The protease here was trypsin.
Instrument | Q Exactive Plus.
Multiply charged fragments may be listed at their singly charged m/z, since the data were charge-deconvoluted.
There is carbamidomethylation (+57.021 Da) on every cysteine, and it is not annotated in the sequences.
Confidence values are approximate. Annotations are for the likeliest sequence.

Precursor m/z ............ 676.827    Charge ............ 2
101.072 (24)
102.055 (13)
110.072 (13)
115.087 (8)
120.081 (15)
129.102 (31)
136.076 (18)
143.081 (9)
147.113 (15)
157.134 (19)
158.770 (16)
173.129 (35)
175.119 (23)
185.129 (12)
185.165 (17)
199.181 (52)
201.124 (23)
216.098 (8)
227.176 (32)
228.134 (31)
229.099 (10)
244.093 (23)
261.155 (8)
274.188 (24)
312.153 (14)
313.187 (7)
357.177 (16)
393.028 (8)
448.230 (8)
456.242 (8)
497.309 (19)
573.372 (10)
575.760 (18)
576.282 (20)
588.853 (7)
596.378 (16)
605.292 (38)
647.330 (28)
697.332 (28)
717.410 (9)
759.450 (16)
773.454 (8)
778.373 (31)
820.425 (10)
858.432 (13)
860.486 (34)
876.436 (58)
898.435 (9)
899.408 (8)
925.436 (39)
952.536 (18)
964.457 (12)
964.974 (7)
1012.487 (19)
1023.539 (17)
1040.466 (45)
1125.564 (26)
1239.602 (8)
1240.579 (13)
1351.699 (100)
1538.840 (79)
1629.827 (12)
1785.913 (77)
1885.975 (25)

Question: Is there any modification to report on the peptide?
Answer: No, none to report.

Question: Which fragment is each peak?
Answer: immonium Q (101.072), immonium F (120.081), a2 (157.134), y1 (175.119), b2 (185.129), b3 (313.187), y3 (448.230), y9-H2O^2 (575.760), y5 (647.330), y6 (778.373), y7 (925.436), y8 (1040.466)

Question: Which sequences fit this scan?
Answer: LAQDFMAQCLR
Match confidence: secure, 99%

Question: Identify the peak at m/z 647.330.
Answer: m/z 647.330: y5, the last 5 residues (AQCLR), charge 1+.

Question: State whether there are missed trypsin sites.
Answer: None were missed.

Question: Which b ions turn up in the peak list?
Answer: b2 and b3.